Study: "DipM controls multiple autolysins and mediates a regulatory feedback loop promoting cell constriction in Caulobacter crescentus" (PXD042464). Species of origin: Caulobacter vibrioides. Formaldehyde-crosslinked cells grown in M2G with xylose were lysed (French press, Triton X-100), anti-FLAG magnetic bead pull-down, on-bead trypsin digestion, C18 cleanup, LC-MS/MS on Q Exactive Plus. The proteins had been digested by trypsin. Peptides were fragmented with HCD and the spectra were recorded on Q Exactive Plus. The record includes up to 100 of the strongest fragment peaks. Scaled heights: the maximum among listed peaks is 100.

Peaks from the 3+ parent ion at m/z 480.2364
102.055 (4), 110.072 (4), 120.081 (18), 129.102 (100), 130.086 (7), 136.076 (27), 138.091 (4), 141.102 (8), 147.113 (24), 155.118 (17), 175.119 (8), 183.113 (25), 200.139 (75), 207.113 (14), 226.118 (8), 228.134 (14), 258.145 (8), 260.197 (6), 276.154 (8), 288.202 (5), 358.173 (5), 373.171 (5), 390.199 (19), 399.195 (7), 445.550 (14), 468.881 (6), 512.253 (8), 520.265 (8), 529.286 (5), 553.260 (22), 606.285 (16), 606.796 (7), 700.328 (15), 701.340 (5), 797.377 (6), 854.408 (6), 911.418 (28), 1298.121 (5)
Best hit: NLGDKGGPFYNEK
Confidence: 99%
PTMs: none
Matched intensity: 74%
Backbone bonds with an ion: 10 of 12
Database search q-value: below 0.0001
Stretches of unproven order: N1-L2, G3-D4
Annotated peaks: 102.06 imm E, 120.08 imm F, 129.10 y1-H2O, 130.09 y1-NH3, 136.08 imm Y, 147.11 y1, 200.14 a2, 228.13 b2, 258.15 y2-H2O, 276.15 y2, 358.17 int GDKG, 373.17 y3-NH3, 390.20 y3, 399.20 y6^2, 520.27 y9^2, 553.26 y4, 606.29 y11^2, 700.33 y5, 797.38 y6, 854.41 y7, 911.42 y8